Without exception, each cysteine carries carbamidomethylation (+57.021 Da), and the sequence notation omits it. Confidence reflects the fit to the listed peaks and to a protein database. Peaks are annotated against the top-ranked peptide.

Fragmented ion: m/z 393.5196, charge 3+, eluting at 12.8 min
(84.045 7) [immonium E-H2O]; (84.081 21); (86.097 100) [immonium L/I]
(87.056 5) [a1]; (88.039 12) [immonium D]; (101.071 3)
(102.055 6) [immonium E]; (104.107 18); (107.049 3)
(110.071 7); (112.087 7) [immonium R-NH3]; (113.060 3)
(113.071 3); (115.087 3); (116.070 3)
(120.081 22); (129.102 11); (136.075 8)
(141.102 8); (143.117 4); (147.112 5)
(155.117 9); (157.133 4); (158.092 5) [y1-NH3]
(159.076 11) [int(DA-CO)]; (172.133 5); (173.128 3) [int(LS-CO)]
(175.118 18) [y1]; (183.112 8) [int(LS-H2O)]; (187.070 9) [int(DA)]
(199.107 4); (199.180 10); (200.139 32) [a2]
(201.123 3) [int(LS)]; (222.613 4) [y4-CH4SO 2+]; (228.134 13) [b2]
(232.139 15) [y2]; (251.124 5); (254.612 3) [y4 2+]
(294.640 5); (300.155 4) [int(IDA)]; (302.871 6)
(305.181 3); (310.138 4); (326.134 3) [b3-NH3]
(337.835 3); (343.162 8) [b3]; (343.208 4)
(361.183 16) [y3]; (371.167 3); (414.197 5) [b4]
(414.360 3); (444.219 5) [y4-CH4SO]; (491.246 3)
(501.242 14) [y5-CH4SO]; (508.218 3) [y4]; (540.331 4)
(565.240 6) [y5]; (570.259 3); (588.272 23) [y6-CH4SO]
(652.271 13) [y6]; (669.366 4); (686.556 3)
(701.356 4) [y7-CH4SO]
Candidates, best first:
1. NIDALSGM[Oxidation]EGR	very strong, 99%
Mods: oxidation on M8
Monoisotopic mass: 1177.5397 Da
Mass error: -2.3 ppm
Bonds covered: 9 of 10
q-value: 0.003
Neutral mass: 1177.537 Da

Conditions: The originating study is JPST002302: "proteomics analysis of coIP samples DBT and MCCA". Species of origin: Mus musculus. Sample details: genotype: wild type; treatment: anti-MCCA antibody pull-down. Proteins were subjected to digestion with trypsin. Mass spectrometer: Q Exactive. Fragmentation method: HCD.